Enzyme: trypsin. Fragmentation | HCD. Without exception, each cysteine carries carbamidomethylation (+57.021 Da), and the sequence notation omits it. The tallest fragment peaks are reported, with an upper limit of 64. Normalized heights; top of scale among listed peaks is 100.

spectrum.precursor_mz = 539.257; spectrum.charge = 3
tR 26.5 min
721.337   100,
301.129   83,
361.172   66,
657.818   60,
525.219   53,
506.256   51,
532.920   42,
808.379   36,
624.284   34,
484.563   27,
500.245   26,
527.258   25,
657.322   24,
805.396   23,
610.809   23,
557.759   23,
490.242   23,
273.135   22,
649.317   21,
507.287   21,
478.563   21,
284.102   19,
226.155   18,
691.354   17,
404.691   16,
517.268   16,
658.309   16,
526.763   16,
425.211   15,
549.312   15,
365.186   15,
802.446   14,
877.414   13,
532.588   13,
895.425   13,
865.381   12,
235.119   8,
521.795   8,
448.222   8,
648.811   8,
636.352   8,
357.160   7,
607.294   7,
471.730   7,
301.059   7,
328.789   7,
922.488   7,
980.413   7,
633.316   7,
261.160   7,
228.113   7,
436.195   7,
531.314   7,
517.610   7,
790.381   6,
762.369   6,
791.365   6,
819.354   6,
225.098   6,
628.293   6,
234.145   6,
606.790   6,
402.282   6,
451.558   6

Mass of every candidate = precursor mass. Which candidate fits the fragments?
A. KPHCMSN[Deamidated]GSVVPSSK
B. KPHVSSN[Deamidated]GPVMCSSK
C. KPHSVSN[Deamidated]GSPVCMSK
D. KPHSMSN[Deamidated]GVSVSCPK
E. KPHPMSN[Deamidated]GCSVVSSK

KPHSVSN[Deamidated]GSPVCMSK, labeled C.

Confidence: 99%
Assignments:
  234.145 y2+
  365.186 y3+
  525.219 y4+
  624.284 y5+
  721.337 y6+
  361.172 y6++
  404.691 y7++
  865.381 y8+
  980.413 y9+
  226.155 b2+
  549.312 b5+
  636.352 b6+
  808.379 b8+
  895.425 b9+
  448.222 b9++
  531.314 b5-H2O+
  790.381 b8-H2O+
  791.365 b8-NH3+
  877.414 b9-H2O+
  357.160 internal PVC